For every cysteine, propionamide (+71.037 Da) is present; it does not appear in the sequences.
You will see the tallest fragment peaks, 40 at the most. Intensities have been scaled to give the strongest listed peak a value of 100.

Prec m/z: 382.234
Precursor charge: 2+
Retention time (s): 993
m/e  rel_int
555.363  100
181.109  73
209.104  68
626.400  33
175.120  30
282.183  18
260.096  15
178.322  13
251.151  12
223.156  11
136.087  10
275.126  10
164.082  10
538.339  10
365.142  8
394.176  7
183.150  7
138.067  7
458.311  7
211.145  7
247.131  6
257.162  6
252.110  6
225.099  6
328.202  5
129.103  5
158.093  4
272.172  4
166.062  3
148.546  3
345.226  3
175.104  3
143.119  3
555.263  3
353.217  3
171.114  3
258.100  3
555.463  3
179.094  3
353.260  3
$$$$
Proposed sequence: HAPLAVR
Est. probability: 0.99
Modified residues: none; Molecular formula: C34H58N12O8; Calculated monoisotopic mass: 762.4501 Da; Bond coverage: 5 of 6; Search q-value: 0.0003; Observed mass: 762.453 Da; Residues whose order the peaks leave open: A5-V6
Marked peaks: 175.120 y1; 345.226 y3; 458.311 y4; 555.363 y5; 626.400 y6; 209.104 b2; 158.093 y1-NH3; 257.162 y2-NH3; 328.202 y3-NH3; 538.339 y5-NH3; 181.109 a2; 143.119 AV-CO internal; 171.114 AV internal; 183.150 PL-CO internal; 211.145 PL internal; 282.183 APL internal

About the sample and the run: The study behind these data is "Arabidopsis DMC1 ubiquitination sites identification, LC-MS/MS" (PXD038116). Sample conditions: organism: Arabidopsis thaliana; material: recombinant DMC1 protein purified from Escherichia coli; treatment: in vitro ubiquitination assay. The digesting enzyme was trypsin. The peptides were measured on Orbitrap Fusion Lumos.